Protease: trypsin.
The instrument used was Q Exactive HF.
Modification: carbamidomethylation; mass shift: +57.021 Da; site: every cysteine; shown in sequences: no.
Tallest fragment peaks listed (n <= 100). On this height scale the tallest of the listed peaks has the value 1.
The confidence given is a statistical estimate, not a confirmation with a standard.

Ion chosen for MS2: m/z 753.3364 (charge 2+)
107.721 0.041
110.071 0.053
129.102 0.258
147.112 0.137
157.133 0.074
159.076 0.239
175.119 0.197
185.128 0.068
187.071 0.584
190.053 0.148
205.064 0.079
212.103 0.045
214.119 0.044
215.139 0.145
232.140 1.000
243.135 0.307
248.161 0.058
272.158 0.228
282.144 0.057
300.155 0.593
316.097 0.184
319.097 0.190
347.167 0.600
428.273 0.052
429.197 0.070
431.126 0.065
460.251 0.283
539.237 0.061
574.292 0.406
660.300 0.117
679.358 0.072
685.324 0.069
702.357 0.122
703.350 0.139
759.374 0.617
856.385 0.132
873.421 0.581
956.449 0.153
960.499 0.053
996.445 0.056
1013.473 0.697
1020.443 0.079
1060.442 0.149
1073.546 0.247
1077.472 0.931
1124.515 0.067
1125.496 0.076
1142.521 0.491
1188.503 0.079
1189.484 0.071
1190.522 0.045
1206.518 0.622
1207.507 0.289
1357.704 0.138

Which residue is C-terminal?
R, that is, arginine.

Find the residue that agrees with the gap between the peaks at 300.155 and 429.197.
The observed gap, 129.042, agrees with the residue mass of glutamate (E), 129.043.

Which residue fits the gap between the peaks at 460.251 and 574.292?
Observed difference: 114.041. Matching residue: asparagine (N). Residue mass: 114.043.

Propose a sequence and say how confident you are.
DAIEGM[Oxidation]NGQNLDGR (99%)

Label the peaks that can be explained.
175.12 [y(1)], 232.14 [y(2)], 347.17 [y(3)], 460.25 [y(4)], 574.29 [y(5)], 702.36 [y(6)], 759.37 [y(7)], 873.42 [y(8)], 1020.44 [y(9)], 1077.47 [y(10)], 539.24 [y(10)++], 1206.52 [y(11)], 660.30 [y(12)++], 187.07 [b(2)], 300.16 [b(3)], 429.20 [b(4)], 685.32 [y(6)-NH3], 856.39 [y(8)-NH3], 956.45 [y(9)-CH4SO], 1013.47 [y(10)-CH4SO], 1060.44 [y(10)-NH3], 1142.52 [y(11)-CH4SO], 1188.50 [y(11)-H2O], 1189.48 [y(11)-NH3], 282.14 [b(3)-H2O], 159.08 [a(2)], 272.16 [a(3)], 157.13 [internal-AI-CO], 185.13 [internal-AI], 205.06 [internal-GM[Oxidation]], 215.14 [internal-IE-CO], 243.14 [internal-IE]

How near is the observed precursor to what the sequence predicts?
The deviation from the calculated m/z of 753.3361 is +0.4 ppm.